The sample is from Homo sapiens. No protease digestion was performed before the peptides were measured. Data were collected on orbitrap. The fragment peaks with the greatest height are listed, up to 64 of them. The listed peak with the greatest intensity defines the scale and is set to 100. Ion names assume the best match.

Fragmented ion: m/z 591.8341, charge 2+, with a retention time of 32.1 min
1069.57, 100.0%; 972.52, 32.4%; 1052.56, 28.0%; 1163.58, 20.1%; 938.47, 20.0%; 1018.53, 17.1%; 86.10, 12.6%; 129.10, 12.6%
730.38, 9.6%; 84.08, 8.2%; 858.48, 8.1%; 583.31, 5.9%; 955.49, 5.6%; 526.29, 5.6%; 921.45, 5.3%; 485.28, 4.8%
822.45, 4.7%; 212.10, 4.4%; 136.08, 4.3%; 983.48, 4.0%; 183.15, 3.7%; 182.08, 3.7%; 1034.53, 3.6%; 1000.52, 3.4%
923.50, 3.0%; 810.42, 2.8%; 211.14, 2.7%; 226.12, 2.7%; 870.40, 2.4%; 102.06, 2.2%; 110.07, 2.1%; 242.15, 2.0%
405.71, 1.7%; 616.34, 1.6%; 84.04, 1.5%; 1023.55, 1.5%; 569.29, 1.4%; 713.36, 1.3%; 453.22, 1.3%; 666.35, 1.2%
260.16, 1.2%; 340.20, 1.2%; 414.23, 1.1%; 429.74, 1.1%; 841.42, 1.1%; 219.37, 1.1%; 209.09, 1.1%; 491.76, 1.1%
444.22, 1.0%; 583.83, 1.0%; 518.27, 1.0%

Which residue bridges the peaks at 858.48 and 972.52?
The interval measures 114.04 and matches asparagine (N), residue mass 114.04.

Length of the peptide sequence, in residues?
It contains 10 residues.

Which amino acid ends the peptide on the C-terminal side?
L/I, that is, leucine or isoleucine.

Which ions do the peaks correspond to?
y2 +QL	260.16
y5 +RAE	616.34
y6 +N	730.38
y7 +K	858.48
y7++	429.74
y8 +N	972.52
y9 +P	1069.57
b2 +IP	211.14
b8	923.50
b9++ +Q	526.29
y2-H2O	242.15
y6-NH3	713.36
y8-NH3	955.49
b9-NH3	1034.53
a2	183.15
int PN	212.10
int PNK	340.20
imm(E-H2O)	84.04
imm(K-NH3)	84.08
imm(L/I)	86.10
imm(E)	102.06

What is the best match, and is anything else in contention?
IPNKNRAEQL
Probability: 99%